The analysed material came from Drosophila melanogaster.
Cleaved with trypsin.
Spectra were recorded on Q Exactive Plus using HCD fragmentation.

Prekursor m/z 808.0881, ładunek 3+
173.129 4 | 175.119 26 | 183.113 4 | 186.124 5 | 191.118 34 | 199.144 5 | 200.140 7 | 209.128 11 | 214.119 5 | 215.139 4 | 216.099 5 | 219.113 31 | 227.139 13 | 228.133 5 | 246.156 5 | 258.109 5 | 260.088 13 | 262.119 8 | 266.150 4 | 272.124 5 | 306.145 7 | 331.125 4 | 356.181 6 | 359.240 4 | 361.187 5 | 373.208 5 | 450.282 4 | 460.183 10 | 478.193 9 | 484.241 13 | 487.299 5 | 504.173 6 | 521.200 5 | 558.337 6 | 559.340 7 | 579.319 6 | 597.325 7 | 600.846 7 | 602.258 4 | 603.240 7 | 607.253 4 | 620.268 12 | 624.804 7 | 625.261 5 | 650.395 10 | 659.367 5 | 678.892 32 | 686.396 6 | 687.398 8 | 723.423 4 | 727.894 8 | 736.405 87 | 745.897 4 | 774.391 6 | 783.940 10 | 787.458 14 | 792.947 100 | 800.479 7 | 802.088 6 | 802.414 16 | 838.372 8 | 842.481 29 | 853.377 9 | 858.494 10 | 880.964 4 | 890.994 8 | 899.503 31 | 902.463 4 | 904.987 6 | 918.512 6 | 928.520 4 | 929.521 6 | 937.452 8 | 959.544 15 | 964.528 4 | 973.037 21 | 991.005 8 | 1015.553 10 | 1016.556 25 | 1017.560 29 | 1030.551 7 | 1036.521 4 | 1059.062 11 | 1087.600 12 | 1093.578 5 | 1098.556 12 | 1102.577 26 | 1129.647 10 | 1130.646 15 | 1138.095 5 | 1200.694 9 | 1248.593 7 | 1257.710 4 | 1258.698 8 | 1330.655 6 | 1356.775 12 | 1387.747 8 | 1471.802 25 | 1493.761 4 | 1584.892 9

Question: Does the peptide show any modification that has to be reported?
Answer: Yes. The peptide carries the following: deamidation on N10.

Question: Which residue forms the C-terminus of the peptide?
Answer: Arginine, i.e. R.

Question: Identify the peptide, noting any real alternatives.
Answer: FASGDFNVIN[Deamidated]GVLQTAHSLFKR (prob. 99%)

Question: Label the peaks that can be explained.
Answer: 175.12 is y1; 450.28 is y3; 650.40 is y5; 787.46 is y6; 858.49 is y7; 959.54 is y8; 1087.60 is y9; 1200.69 is y10; 600.85 is y10^2; 1356.78 is y12; 678.89 is y12^2; 1471.80 is y13; 736.41 is y13^2; 1584.89 is y14; 792.95 is y14^2; 842.48 is y15^2; 899.50 is y16^2; 973.04 is y17^2; 1030.55 is y18^2; 1059.06 is y19^2; 1102.58 is y20^2; 1138.10 is y21^2; 219.11 is b2; 306.15 is b3; 478.19 is b5; 625.26 is b6; 838.37 is b8; 727.89 is y13-NH3^2; 783.94 is y14-H2O^2; 890.99 is y16-NH3^2; 964.53 is y17-NH3^2; 1093.58 is y20-H2O^2; 460.18 is b5-H2O; 607.25 is b6-H2O; 191.12 is a2; 802.09 is precursor-H2O^3; 802.41 is precursor-NH3^3; 186.12 is NV-CO internal; 214.12 is NV internal; 216.10 is ASG internal; 260.09 is SGD internal; 262.12 is FN internal; 272.12 is N[Deamidated]GV internal; 331.13 is ASGD internal; 361.19 is FNV internal